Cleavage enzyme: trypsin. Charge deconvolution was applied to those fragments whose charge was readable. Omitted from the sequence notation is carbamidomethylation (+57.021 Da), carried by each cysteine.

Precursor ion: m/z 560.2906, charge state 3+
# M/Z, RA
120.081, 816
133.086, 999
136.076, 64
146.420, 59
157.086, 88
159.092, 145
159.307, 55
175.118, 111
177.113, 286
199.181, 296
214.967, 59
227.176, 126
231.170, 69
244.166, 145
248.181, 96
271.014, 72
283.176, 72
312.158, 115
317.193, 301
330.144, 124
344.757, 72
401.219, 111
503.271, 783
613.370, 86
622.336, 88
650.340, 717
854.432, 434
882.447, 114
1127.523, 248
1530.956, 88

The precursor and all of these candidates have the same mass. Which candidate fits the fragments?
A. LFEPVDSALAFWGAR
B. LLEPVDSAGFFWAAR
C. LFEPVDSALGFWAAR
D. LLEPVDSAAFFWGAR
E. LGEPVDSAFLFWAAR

B

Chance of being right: 0.99
Ions assigned: 175.118 = y1, 317.193 = y3, 503.271 = y4, 650.340 = y5, 854.432 = y7, 1127.523 = y10, 227.176 = b2, 882.447 = b9, 199.181 = a2, 120.081 = Imm-F, 159.092 = Imm-W